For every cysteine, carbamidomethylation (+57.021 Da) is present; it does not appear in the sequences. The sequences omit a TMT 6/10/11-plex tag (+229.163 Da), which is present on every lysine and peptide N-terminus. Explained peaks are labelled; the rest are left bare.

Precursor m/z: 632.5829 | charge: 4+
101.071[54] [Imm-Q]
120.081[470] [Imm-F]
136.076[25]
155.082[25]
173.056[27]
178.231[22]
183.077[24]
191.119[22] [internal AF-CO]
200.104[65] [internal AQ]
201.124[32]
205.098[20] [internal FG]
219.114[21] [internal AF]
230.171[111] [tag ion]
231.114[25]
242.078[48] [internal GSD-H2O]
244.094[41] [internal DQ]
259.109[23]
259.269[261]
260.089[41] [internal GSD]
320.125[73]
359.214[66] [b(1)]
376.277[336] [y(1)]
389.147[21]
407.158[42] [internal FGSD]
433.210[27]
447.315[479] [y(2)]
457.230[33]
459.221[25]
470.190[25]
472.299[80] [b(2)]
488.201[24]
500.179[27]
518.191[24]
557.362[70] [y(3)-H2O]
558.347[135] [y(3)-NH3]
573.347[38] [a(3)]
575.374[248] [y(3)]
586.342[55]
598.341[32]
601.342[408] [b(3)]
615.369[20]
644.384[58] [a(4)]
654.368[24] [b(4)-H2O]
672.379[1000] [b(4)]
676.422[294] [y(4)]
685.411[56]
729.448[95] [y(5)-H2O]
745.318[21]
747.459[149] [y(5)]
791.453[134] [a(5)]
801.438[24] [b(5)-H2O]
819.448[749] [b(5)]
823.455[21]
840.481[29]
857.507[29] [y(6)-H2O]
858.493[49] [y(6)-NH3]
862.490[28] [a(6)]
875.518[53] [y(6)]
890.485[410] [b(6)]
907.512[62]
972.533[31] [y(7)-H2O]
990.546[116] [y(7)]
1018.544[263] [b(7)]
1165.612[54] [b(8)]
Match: ELEAFAQFGSDLDQATQAK, 99%
Modified residues: only the fixed ones | Matched intensity: 86% | From protein: ATP synthase subunit alpha (atpA, P37808) | Measured neutral mass: 2526.302 Da | Residues whose order the peaks leave open: G9-L12

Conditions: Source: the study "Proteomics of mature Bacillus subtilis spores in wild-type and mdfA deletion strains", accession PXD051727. The sample under study is from Bacillus subtilis PY79. Recorded for this sample: strain: PY79; material: mature spores; extract: high pH reversed-phase peptide fraction; fraction: 3. enzyme=trypsin. Mass spectrometer: Orbitrap Fusion.